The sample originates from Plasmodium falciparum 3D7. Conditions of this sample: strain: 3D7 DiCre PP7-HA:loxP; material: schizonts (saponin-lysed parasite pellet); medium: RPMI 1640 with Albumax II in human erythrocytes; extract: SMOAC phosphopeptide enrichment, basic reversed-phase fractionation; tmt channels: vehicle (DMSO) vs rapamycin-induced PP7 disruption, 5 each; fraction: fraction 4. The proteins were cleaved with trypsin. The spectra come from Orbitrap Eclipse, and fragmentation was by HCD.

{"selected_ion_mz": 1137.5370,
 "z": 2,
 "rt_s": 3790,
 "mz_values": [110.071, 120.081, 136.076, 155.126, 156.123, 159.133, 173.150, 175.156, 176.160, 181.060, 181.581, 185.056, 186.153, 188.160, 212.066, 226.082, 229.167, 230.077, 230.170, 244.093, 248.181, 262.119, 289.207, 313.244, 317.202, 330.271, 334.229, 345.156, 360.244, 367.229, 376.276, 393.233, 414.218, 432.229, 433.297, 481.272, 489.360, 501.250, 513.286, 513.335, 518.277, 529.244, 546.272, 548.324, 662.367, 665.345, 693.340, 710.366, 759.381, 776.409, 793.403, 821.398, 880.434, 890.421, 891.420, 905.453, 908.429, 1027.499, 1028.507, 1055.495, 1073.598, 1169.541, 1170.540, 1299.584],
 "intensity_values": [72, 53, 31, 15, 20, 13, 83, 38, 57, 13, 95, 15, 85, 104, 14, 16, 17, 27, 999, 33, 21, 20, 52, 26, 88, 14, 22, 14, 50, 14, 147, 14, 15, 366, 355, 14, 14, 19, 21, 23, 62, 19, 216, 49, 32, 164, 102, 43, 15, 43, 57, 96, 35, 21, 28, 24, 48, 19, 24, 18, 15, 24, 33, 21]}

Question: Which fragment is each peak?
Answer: 230.170 intact tag; 432.229 b2; 433.297 y2; 546.272 b3; 665.345 a4; 376.276 y1; 693.340 b4; 821.398 b5; 317.202 b1; 518.277 a3; 793.403 a5; 120.081 imm. F; 289.207 a1; 548.324 y3; 908.429 b6; 776.409 y5; 880.434 a6; 1170.540 b8 M+1; 244.093 NE internal; 662.367 y4; 230.077 DN internal; 1028.507 a7 M+1; 1169.541 b8; 905.453 y6; 890.421 b6-H2O; 262.119 NF internal; 1027.499 a7; 529.244 b3-NH3; 1055.495 b7; 226.082 NE-H2O internal; 414.218 b2-H2O; 759.381 y5-NH3

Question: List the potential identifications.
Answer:
- [+229.1629]-SDNFQSFNEAENNDGK[+229.1629] - 0.99

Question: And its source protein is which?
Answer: Uncharacterized protein (PF3D7_0813100, Q8IAW6), residues 492 to 507.